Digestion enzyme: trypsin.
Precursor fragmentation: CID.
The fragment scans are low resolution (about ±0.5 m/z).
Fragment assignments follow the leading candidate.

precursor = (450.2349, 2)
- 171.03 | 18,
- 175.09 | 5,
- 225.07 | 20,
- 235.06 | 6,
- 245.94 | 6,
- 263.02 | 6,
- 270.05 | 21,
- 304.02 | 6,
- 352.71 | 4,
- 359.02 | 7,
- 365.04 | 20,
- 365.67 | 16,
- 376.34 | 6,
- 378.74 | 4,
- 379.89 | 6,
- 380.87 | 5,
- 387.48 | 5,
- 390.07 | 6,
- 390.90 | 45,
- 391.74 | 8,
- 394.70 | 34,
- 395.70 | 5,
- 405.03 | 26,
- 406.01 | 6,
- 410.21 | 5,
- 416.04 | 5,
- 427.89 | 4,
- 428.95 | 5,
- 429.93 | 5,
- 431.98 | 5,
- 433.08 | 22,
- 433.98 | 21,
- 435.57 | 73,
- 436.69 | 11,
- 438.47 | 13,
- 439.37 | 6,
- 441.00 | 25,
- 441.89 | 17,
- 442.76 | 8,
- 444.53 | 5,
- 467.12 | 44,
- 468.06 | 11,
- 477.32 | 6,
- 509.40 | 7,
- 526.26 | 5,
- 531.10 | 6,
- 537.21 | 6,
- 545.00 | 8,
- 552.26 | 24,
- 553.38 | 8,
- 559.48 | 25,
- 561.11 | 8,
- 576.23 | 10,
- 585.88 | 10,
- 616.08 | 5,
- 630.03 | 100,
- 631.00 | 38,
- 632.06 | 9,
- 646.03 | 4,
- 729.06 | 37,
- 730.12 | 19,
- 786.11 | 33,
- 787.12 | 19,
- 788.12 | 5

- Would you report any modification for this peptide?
  No, nothing to report.

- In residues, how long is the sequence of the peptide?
  Peptide length = 7 residues.

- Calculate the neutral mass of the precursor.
  898.455 Da. Working: subtract the proton mass 1.00728 from the m/z, then multiply by 2.

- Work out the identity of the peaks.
  171.03 -> b(2); 175.09 -> y(1); 270.05 -> b(3); 304.02 -> y(2); 365.04 -> y(5)^2+; 433.08 -> b(4); 441.00 -> prec-H2O^2+; 467.12 -> y(3); 468.06 -> y(3) isotope; 630.03 -> y(4); 631.00 -> y(4) isotope; 729.06 -> y(5); 730.12 -> y(5) isotope; 786.11 -> y(6); 787.12 -> y(6) isotope

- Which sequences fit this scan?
  IGVYYER [secure, 99%]

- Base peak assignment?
  Identity of m/z 630.03: y(4) - the last 4 residues (YYER), charge 1+.

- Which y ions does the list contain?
  y1, y2, y3, y4, y5 and y6.

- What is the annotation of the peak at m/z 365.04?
  At m/z 365.04: y(5)^2+, corresponding to the last 5 residues (VYYER), charge 2+.